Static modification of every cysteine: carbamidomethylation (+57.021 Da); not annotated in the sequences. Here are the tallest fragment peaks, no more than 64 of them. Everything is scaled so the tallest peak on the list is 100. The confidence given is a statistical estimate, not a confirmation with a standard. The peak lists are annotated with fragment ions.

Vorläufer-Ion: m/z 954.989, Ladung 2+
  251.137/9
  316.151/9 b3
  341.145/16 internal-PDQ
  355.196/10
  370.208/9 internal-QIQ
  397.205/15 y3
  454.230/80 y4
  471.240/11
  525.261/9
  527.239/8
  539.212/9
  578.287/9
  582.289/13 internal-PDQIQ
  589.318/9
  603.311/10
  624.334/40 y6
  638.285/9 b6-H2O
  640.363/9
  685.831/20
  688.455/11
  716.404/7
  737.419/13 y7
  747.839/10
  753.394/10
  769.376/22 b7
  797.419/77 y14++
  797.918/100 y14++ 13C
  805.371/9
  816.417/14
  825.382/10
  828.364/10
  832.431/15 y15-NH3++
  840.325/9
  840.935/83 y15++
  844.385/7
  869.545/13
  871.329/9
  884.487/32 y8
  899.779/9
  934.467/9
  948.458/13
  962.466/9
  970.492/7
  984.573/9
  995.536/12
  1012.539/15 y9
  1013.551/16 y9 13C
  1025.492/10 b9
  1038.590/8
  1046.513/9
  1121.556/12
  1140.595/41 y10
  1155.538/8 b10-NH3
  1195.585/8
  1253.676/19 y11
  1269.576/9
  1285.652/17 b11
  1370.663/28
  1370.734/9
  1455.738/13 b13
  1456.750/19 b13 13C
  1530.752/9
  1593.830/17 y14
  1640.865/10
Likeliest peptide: DLSPDQIQQFLGLGYSK
How sure: secure
Formula: C86H133N21O28
Calculated mass: 1907.9629 Da
Matched intensity: 64%
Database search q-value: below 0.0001
Order not fixed by the main ion series: D1-L2, P4-Q6, G12-L13, Y15-K17

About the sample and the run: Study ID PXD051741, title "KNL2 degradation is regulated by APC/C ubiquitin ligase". The sample comes from Arabidopsis thaliana. Recorded for this sample: extract: IgG bead affinity purification, in-gel tryptic digest. Cleavage enzyme: trypsin. Spectrometer: maXis.